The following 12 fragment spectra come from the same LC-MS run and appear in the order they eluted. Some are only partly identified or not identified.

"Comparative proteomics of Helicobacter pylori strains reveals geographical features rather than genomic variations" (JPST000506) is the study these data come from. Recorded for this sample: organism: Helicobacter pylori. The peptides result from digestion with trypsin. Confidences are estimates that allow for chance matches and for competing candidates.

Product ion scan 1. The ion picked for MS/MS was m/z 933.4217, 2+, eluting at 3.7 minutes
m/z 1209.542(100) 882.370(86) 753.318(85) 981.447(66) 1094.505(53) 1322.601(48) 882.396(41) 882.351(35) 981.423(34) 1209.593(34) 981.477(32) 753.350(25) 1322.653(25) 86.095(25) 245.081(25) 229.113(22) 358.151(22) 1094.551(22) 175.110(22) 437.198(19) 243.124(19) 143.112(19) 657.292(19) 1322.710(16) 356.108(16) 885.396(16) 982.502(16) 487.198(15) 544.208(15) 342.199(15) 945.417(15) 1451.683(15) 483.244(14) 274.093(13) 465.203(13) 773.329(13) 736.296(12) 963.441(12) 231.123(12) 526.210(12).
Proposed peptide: unknown
Measured neutral mass: 1864.829 Da

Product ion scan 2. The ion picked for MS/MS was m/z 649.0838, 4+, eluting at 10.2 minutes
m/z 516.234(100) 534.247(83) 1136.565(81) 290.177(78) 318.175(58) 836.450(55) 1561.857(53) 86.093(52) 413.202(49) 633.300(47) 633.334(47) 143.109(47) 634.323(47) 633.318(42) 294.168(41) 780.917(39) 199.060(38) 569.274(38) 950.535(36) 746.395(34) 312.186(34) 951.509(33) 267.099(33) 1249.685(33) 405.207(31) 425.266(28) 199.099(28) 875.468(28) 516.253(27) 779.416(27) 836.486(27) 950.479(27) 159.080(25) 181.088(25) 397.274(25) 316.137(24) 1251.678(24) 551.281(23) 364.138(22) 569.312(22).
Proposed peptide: [+57.0215]-LFSEVIESAPTILWNGPLGVHEK - 35% / [+57.0215]-LFSEVIESAPTIIWNGPLGVHEK - 35% / none of these - 30%
These differ only by I and L, which have the same mass.
Measured neutral mass: 2592.306 Da
Assigned peaks, assuming the first:
m/z 516.234(100)(b4-H2O) 534.247(83)(b4) 1136.565(81)(y10) 290.177(78)(a2) 318.175(58)(b2) 836.450(55)(y8) 1561.857(53)(n/a) 86.093(52)(Imm-L/I) 413.202(49)(y3) 633.300(47)(n/a) 633.334(47)(n/a) 143.109(47)(n/a) 634.323(47)(n/a) 633.318(42)(b5) 294.168(41)(n/a) 780.917(39)(y14 2+) 199.060(38)(n/a) 569.274(38)(n/a) 950.535(36)(n/a) 746.395(34)(b6) 312.186(34)(internal-PTI) 951.509(33)(n/a) 267.099(33)(n/a) 1249.685(33)(n/a) 405.207(31)(b3) 425.266(28)(internal-PTIL) 199.099(28)(n/a) 875.468(28)(n/a) 516.253(27)(n/a) 779.416(27)(y7) 836.486(27)(n/a) 950.479(27)(y9) 159.080(25)(n/a) 181.088(25)(n/a) 397.274(25)(n/a) 316.137(24)(n/a) 1251.678(24)(n/a) 551.281(23)(y5-H2O) 364.138(22)(n/a) 569.312(22)(n/a).

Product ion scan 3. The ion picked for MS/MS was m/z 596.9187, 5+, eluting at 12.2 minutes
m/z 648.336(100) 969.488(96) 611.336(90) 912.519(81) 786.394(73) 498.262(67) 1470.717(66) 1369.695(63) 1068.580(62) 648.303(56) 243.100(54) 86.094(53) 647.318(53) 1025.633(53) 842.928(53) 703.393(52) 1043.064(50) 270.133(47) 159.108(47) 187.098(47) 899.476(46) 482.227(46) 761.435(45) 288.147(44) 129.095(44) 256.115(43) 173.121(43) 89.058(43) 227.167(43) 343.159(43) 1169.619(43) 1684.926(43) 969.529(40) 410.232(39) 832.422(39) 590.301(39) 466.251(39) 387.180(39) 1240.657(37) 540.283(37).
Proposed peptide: IALQNAVSVSSLLLTTEATVHEIK[+57.0215]EEK - 15% / IALQNAVSVSSLLLTTEATVHEIKEE[+57.0215]K - 5% / IALQNAVSVSSLLLTTEATVH[+57.0215]EIKEEK - 5% / IALQNAVSVSSLLLTTEATVHEIKE[+57.0215]EK - 5% / none of these - 70%
Same sequence; the site is what is uncertain.
Measured neutral mass: 2979.557 Da
Assigned peaks, assuming the first:
m/z 648.336(100)(n/a) 969.488(96)(y7) 611.336(90)(b6) 912.519(81)(n/a) 786.394(73)(y13 2+) 498.262(67)(n/a) 1470.717(66)(y12) 1369.695(63)(y11) 1068.580(62)(y8) 648.303(56)(n/a) 243.100(54)(n/a) 86.094(53)(Imm-L/I) 647.318(53)(n/a) 1025.633(53)(n/a) 842.928(53)(y14 2+) 703.393(52)(y5) 1043.064(50)(y18 2+) 270.133(47)(n/a) 159.108(47)(n/a) 187.098(47)(n/a) 899.476(46)(y15 2+) 482.227(46)(n/a) 761.435(45)(n/a) 288.147(44)(n/a) 129.095(44)(n/a) 256.115(43)(n/a) 173.121(43)(n/a) 89.058(43)(n/a) 227.167(43)(n/a) 343.159(43)(n/a) 1169.619(43)(y9) 1684.926(43)(n/a) 969.529(40)(n/a) 410.232(39)(n/a) 832.422(39)(y6) 590.301(39)(y4) 466.251(39)(n/a) 387.180(39)(y3-H2O) 1240.657(37)(y10) 540.283(37)(n/a).

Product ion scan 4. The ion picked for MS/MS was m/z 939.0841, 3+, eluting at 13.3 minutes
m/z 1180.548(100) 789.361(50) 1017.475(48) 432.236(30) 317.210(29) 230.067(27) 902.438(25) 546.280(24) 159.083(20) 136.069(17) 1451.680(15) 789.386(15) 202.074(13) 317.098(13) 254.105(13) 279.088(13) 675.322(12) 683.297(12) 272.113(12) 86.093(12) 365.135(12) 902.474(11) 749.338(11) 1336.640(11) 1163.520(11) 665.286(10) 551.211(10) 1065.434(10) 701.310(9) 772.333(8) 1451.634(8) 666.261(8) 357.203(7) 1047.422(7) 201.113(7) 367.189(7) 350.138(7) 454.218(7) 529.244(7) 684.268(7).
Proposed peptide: DNSPSSISNYWLDGVYDINENN[+0.9840]GIK - 85% / none of these - 15%
Error: -11.2 ppm | Measured neutral mass: 2814.230 Da
Assigned peaks:
m/z 1180.548(100)(y10) 789.361(50)(n/a) 1017.475(48)(y9) 432.236(30)(n/a) 317.210(29)(n/a) 230.067(27)(n/a) 902.438(25)(n/a) 546.280(24)(y5) 159.083(20)(n/a) 136.069(17)(n/a) 1451.680(15)(y13) 789.386(15)(y7) 202.074(13)(n/a) 317.098(13)(n/a) 254.105(13)(n/a) 279.088(13)(n/a) 675.322(12)(y6) 683.297(12)(b7-H2O) 272.113(12)(n/a) 86.093(12)(n/a) 365.135(12)(n/a) 902.474(11)(y8) 749.338(11)(n/a) 1336.640(11)(y12) 1163.520(11)(y10-NH3) 665.286(10)(n/a) 551.211(10)(n/a) 1065.434(10)(b10) 701.310(9)(b7) 772.333(8)(y7-NH3) 1451.634(8)(n/a) 666.261(8)(n/a) 357.203(7)(n/a) 1047.422(7)(b10-H2O) 201.113(7)(n/a) 367.189(7)(n/a) 350.138(7)(n/a) 454.218(7)(n/a) 529.244(7)(n/a) 684.268(7)(n/a).

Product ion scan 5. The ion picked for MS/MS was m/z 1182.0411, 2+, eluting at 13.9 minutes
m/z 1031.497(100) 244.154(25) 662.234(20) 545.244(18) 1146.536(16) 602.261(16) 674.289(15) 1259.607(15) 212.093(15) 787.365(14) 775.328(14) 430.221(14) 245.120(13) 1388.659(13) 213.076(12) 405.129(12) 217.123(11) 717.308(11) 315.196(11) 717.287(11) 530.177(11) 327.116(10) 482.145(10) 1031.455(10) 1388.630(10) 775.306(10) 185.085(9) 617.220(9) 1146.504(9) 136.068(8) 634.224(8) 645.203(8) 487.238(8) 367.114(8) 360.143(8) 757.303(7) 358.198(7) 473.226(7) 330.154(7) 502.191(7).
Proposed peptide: DPNN[+0.9840]GYISLEIDPFLEDDAPK - 65% / DPN[+0.9840]NGYISLEIDPFLEDDAPK - 25%
Same sequence; the site is what is uncertain.
Protein match: Transaldolase (tal, A0AAE7P948) | Protein positions: 87-107 | Measured neutral mass: 2362.068 Da
Assigned peaks, assuming the first:
m/z 1031.497(100)(y9) 244.154(25)(n/a) 662.234(20)(b6) 545.244(18)(y5) 1146.536(16)(y10) 602.261(16)(n/a) 674.289(15)(y6) 1259.607(15)(y11) 212.093(15)(n/a) 787.365(14)(y7) 775.328(14)(b7) 430.221(14)(y4) 245.120(13)(n/a) 1388.659(13)(y12) 213.076(12)(n/a) 405.129(12)(n/a) 217.123(11)(n/a) 717.308(11)(internal-PFLEDD) 315.196(11)(y3) 717.287(11)(n/a) 530.177(11)(n/a) 327.116(10)(n/a) 482.145(10)(b5-NH3) 1031.455(10)(n/a) 1388.630(10)(n/a) 775.306(10)(n/a) 185.085(9)(n/a) 617.220(9)(n/a) 1146.504(9)(n/a) 136.068(8)(n/a) 634.224(8)(n/a) 645.203(8)(b6-NH3) 487.238(8)(n/a) 367.114(8)(n/a) 360.143(8)(n/a) 757.303(7)(b7-H2O) 358.198(7)(n/a) 473.226(7)(n/a) 330.154(7)(n/a) 502.191(7)(n/a).

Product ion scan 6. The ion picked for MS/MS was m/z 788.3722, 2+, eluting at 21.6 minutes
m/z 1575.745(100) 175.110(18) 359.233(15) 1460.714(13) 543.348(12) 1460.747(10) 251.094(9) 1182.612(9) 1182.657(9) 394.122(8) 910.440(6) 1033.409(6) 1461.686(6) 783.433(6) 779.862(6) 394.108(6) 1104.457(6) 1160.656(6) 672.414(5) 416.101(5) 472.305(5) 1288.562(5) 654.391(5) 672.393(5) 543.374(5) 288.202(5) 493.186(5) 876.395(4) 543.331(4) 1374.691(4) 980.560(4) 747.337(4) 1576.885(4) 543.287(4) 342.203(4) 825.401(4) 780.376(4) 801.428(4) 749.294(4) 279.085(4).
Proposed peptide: DYDVLFEEAIALR and a sodium ion in place of a proton (+21.982 Da), position not fixed by the fragments - 90%
Protein match: Alkyl hydroperoxide reductase C (ahpC, P21762) | Protein positions: 112-124 | Measured neutral mass: 1574.730 Da
Assigned peaks:
m/z 1575.745(100)(n/a) 175.110(18)(n/a) 359.233(15)(n/a) 1460.714(13)(n/a) 543.348(12)(n/a) 1460.747(10)(y12) 251.094(9)(n/a) 1182.612(9)(n/a) 1182.657(9)(y10) 394.122(8)(b3) 910.440(6)(n/a) 1033.409(6)(b8) 1461.686(6)(n/a) 783.433(6)(n/a) 779.862(6)(p-NH3 2+) 394.108(6)(n/a) 1104.457(6)(b9) 1160.656(6)(n/a) 672.414(5)(y6) 416.101(5)(n/a) 472.305(5)(n/a) 1288.562(5)(b11) 654.391(5)(y6-H2O) 672.393(5)(n/a) 543.374(5)(n/a) 288.202(5)(y2) 493.186(5)(b4) 876.395(4)(n/a) 543.331(4)(n/a) 1374.691(4)(n/a) 980.560(4)(n/a) 747.337(4)(n/a) 1576.885(4)(n/a) 543.287(4)(n/a) 342.203(4)(n/a) 825.401(4)(n/a) 780.376(4)(n/a) 801.428(4)(n/a) 749.294(4)(n/a) 279.085(4)(n/a).

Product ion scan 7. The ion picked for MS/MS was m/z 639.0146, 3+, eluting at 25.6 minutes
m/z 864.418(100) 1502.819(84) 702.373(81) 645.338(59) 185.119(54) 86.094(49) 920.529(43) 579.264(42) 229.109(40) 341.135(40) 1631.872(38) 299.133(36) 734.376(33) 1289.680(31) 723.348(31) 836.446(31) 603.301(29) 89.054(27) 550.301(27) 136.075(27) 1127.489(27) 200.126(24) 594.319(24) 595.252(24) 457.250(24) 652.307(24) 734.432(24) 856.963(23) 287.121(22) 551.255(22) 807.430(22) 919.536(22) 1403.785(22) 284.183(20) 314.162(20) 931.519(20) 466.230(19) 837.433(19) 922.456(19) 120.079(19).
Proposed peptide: ALVEVAGDLQK[+57.0215]AIDFLR - 35% / none of these - 65%
Measured neutral mass: 1914.022 Da
Assigned peaks:
m/z 864.418(100)(n/a) 1502.819(84)(y13) 702.373(81)(y12 2+) 645.338(59)(n/a) 185.119(54)(n/a) 86.094(49)(Imm-L/I) 920.529(43)(n/a) 579.264(42)(n/a) 229.109(40)(n/a) 341.135(40)(n/a) 1631.872(38)(y14) 299.133(36)(n/a) 734.376(33)(n/a) 1289.680(31)(n/a) 723.348(31)(n/a) 836.446(31)(n/a) 603.301(29)(n/a) 89.054(27)(n/a) 550.301(27)(y4) 136.075(27)(n/a) 1127.489(27)(n/a) 200.126(24)(n/a) 594.319(24)(n/a) 595.252(24)(n/a) 457.250(24)(n/a) 652.307(24)(n/a) 734.432(24)(y6) 856.963(23)(y15-H2O 2+) 287.121(22)(n/a) 551.255(22)(n/a) 807.430(22)(y14-H2O 2+) 919.536(22)(y7) 1403.785(22)(y12) 284.183(20)(n/a) 314.162(20)(n/a) 931.519(20)(n/a) 466.230(19)(n/a) 837.433(19)(n/a) 922.456(19)(n/a) 120.079(19)(Imm-F).

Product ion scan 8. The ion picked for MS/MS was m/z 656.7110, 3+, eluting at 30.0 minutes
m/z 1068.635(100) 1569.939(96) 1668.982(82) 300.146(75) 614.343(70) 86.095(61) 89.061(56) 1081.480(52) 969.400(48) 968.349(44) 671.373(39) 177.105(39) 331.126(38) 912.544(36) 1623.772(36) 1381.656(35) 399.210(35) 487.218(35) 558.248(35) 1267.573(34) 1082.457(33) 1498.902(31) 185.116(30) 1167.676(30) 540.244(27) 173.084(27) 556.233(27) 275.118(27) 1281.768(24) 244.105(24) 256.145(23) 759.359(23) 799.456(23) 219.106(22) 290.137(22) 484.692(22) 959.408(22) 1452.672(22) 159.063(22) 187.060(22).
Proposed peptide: DALVAFALVGVLK[+57.0215]PVVGDK - 25% / DALVAFALVGVLKPVVGD[+57.0215]K - 10% / none of these - 65%
Same sequence; the site is what is uncertain.
Measured neutral mass: 1967.111 Da
Assigned peaks, assuming the first:
m/z 1068.635(100)(y10) 1569.939(96)(y15) 1668.982(82)(y16) 300.146(75)(n/a) 614.343(70)(y6) 86.095(61)(Imm-L/I) 89.061(56)(n/a) 1081.480(52)(n/a) 969.400(48)(n/a) 968.349(44)(n/a) 671.373(39)(n/a) 177.105(39)(n/a) 331.126(38)(n/a) 912.544(36)(y8) 1623.772(36)(n/a) 1381.656(35)(n/a) 399.210(35)(n/a) 487.218(35)(n/a) 558.248(35)(n/a) 1267.573(34)(n/a) 1082.457(33)(n/a) 1498.902(31)(y14) 185.116(30)(n/a) 1167.676(30)(n/a) 540.244(27)(n/a) 173.084(27)(n/a) 556.233(27)(n/a) 275.118(27)(n/a) 1281.768(24)(n/a) 244.105(24)(n/a) 256.145(23)(n/a) 759.359(23)(n/a) 799.456(23)(y7) 219.106(22)(n/a) 290.137(22)(n/a) 484.692(22)(n/a) 959.408(22)(n/a) 1452.672(22)(n/a) 159.063(22)(n/a) 187.060(22)(n/a).

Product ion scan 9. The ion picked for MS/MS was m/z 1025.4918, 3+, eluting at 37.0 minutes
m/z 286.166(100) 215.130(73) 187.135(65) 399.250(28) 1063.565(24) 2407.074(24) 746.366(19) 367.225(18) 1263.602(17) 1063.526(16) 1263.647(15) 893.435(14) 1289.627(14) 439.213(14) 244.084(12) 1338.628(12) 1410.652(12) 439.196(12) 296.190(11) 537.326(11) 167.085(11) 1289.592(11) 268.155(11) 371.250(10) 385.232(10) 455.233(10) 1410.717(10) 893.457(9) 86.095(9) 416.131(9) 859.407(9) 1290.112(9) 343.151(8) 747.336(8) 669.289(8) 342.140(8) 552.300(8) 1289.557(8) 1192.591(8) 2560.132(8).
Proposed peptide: TIALVGLGDQDTYSETFAEGIFH[+57.0215]IYEK - 40% / none of these - 60%
Measured neutral mass: 3073.454 Da
Assigned peaks:
m/z 286.166(100)(n/a) 215.130(73)(n/a) 187.135(65)(n/a) 399.250(28)(n/a) 1063.565(24)(y8) 2407.074(24)(y20) 746.366(19)(n/a) 367.225(18)(n/a) 1263.602(17)(n/a) 1063.526(16)(n/a) 1263.647(15)(y10) 893.435(14)(n/a) 1289.627(14)(n/a) 439.213(14)(y3) 244.084(12)(n/a) 1338.628(12)(y23 2+) 1410.652(12)(n/a) 439.196(12)(n/a) 296.190(11)(n/a) 537.326(11)(n/a) 167.085(11)(n/a) 1289.592(11)(n/a) 268.155(11)(n/a) 371.250(10)(n/a) 385.232(10)(n/a) 455.233(10)(n/a) 1410.717(10)(y11) 893.457(9)(y6) 86.095(9)(Imm-L/I) 416.131(9)(n/a) 859.407(9)(n/a) 1290.112(9)(n/a) 343.151(8)(n/a) 747.336(8)(n/a) 669.289(8)(n/a) 342.140(8)(n/a) 552.300(8)(y4) 1289.557(8)(n/a) 1192.591(8)(y9) 2560.132(8)(y22-NH3).

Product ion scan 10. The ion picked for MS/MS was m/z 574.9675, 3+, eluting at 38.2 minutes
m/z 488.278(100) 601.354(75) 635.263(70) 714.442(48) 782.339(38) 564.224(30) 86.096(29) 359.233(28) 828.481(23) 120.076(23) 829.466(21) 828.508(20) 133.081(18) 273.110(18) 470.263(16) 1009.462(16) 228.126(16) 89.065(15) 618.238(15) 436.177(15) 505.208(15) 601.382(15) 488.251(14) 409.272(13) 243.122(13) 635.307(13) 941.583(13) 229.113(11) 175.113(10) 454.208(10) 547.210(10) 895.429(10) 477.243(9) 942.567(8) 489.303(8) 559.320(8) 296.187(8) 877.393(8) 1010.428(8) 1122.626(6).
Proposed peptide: [+57.0215]-TNYQAFLNLLEIAR - 40% / none of these - 60%
Measured neutral mass: 1721.881 Da
Assigned peaks:
m/z 488.278(100)(y4) 601.354(75)(y5) 635.263(70)(b5) 714.442(48)(y6) 782.339(38)(b6) 564.224(30)(n/a) 86.096(29)(Imm-L/I) 359.233(28)(y3) 828.481(23)(y7) 120.076(23)(n/a) 829.466(21)(n/a) 828.508(20)(n/a) 133.081(18)(n/a) 273.110(18)(n/a) 470.263(16)(y4-H2O) 1009.462(16)(b8) 228.126(16)(n/a) 89.065(15)(n/a) 618.238(15)(b5-NH3) 436.177(15)(b3) 505.208(15)(n/a) 601.382(15)(n/a) 488.251(14)(n/a) 409.272(13)(n/a) 243.122(13)(n/a) 635.307(13)(n/a) 941.583(13)(n/a) 229.113(11)(n/a) 175.113(10)(y1) 454.208(10)(n/a) 547.210(10)(b4-NH3) 895.429(10)(b7) 477.243(9)(n/a) 942.567(8)(n/a) 489.303(8)(n/a) 559.320(8)(n/a) 296.187(8)(n/a) 877.393(8)(n/a) 1010.428(8)(n/a) 1122.626(6)(n/a).

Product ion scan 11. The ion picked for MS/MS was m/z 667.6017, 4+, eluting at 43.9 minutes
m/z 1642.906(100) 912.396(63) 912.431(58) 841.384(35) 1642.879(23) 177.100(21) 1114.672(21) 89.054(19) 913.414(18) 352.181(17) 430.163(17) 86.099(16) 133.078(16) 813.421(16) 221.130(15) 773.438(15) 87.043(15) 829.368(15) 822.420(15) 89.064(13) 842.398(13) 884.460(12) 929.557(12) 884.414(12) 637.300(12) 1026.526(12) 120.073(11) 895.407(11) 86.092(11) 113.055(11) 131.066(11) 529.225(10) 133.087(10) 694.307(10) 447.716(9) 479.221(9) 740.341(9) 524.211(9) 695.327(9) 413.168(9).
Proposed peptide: TGGNHGIGFAIPSNMVK[+57.0215]DIVTQLIK - 40% / none of these - 60%
Measured neutral mass: 2666.378 Da
Assigned peaks:
m/z 1642.906(100)(y14) 912.396(63)(n/a) 912.431(58)(b10) 841.384(35)(b9) 1642.879(23)(n/a) 177.100(21)(n/a) 1114.672(21)(y9) 89.054(19)(n/a) 913.414(18)(n/a) 352.181(17)(n/a) 430.163(17)(n/a) 86.099(16)(n/a) 133.078(16)(n/a) 813.421(16)(n/a) 221.130(15)(n/a) 773.438(15)(y13 2+) 87.043(15)(n/a) 829.368(15)(n/a) 822.420(15)(n/a) 89.064(13)(n/a) 842.398(13)(n/a) 884.460(12)(n/a) 929.557(12)(y8) 884.414(12)(n/a) 637.300(12)(b7) 1026.526(12)(n/a) 120.073(11)(n/a) 895.407(11)(b10-NH3) 86.092(11)(n/a) 113.055(11)(n/a) 131.066(11)(n/a) 529.225(10)(n/a) 133.087(10)(n/a) 694.307(10)(n/a) 447.716(9)(b10-H2O 2+) 479.221(9)(n/a) 740.341(9)(n/a) 524.211(9)(b6) 695.327(9)(n/a) 413.168(9)(n/a).

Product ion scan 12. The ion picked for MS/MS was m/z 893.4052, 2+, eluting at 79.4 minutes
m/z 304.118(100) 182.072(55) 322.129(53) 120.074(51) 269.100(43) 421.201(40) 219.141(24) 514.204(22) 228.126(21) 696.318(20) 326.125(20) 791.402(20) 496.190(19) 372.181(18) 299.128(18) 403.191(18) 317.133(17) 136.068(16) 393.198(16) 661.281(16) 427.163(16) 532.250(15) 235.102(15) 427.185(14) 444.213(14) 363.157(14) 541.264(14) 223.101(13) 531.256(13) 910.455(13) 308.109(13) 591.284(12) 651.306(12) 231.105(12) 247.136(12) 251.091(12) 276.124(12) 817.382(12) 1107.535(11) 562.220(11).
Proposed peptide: SSFVQFLTNTFSTGSY - 75% / none of these - 25%
Measured neutral mass: 1784.796 Da
Assigned peaks:
m/z 304.118(100)(n/a) 182.072(55)(n/a) 322.129(53)(n/a) 120.074(51)(n/a) 269.100(43)(n/a) 421.201(40)(b4) 219.141(24)(n/a) 514.204(22)(n/a) 228.126(21)(n/a) 696.318(20)(n/a) 326.125(20)(n/a) 791.402(20)(b7-H2O) 496.190(19)(n/a) 372.181(18)(n/a) 299.128(18)(n/a) 403.191(18)(b4-H2O) 317.133(17)(n/a) 136.068(16)(n/a) 393.198(16)(n/a) 661.281(16)(y6) 427.163(16)(n/a) 532.250(15)(b5-NH3) 235.102(15)(n/a) 427.185(14)(y4) 444.213(14)(n/a) 363.157(14)(n/a) 541.264(14)(n/a) 223.101(13)(n/a) 531.256(13)(b5-H2O) 910.455(13)(b8) 308.109(13)(n/a) 591.284(12)(n/a) 651.306(12)(n/a) 231.105(12)(n/a) 247.136(12)(n/a) 251.091(12)(n/a) 276.124(12)(n/a) 817.382(12)(n/a) 1107.535(11)(b10-H2O) 562.220(11)(n/a).